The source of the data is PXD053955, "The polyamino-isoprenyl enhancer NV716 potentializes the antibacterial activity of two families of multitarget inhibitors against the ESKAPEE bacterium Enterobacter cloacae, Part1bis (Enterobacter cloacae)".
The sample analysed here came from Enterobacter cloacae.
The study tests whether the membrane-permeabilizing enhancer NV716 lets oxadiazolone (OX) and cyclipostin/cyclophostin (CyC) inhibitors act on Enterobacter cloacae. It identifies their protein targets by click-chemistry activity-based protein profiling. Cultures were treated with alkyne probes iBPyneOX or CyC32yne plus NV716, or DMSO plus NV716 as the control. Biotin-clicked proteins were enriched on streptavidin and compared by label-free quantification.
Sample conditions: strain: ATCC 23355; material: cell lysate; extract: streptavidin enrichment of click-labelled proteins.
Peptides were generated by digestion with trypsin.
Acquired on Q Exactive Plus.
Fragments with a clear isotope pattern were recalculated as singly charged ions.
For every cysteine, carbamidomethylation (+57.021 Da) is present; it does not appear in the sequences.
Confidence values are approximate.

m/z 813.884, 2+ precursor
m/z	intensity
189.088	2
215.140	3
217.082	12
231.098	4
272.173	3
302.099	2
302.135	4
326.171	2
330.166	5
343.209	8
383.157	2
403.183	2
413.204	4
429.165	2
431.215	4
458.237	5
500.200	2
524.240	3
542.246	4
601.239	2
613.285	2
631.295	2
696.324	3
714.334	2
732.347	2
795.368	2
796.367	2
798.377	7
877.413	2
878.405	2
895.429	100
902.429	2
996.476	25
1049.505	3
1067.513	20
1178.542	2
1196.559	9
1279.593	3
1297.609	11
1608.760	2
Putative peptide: SEITEATPPQDDAPR, very high
Modified residues: none
Elemental formula: C67H107N19O28
Calculated monoisotopic mass: 1625.7533 Da
Explained intensity: 92%
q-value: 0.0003
Measured neutral mass: 1625.753 Da
Order not shown by the fragments: S1-E2, P9-D11, P14-R15
Labelled peaks: 272.173 = y2, 343.209 = y3, 458.237 = y4, 798.377 = y7, 895.429 = y8, 996.476 = y9, 1067.513 = y10, 1196.559 = y11, 1297.609 = y12, 217.082 = b2, 330.166 = b3, 431.215 = b4, 631.295 = b6, 732.347 = b7, 877.413 = y8-H2O, 878.405 = y8-NH3, 1049.505 = y10-H2O, 1178.542 = y11-H2O, 1279.593 = y12-H2O, 413.204 = b4-H2O, 542.246 = b5-H2O, 613.285 = b6-H2O, 714.334 = b7-H2O, 189.088 = a2, 215.140 = internal IT, 231.098 = internal TE, 302.099 = internal DDA, 302.135 = internal TEA, 403.183 = internal TEAT